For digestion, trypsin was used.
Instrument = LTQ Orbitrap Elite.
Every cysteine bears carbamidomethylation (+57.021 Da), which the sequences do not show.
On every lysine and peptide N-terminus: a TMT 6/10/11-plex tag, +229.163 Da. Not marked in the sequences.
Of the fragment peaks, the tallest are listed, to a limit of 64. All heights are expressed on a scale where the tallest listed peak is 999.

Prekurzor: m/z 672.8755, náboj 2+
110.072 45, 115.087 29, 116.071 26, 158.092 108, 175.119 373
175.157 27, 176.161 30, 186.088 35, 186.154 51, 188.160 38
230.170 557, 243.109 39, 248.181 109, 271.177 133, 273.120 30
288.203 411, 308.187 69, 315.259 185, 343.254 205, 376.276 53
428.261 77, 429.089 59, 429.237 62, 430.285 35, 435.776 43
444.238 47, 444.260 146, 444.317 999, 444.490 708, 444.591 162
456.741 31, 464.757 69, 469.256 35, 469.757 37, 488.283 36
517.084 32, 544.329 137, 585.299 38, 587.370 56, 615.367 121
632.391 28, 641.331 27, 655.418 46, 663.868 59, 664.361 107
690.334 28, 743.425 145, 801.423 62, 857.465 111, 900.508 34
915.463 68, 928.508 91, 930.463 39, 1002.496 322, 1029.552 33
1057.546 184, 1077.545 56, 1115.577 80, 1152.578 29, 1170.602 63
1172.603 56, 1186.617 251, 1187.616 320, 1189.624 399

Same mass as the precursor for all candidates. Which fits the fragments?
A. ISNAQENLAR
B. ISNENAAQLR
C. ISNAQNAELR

ISNAQNAELR (C).

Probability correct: 99%
Fragment annotation:
158.092  y1-NH3
175.119  y1
230.170  whole tag
271.177  y2-NH3
273.120  int SNA
288.203  y2
315.259  a1
343.254  b1
430.285  b2
488.283  y4
544.329  b3
585.299  y5-NH3
587.370  a4
615.367  b4
663.868  precursor-H2O++
664.361  precursor-NH3++
743.425  b5
801.423  y7
857.465  b6
900.508  a7
915.463  y8
928.508  b7
1002.496  y9
1029.552  a8
1057.546  b8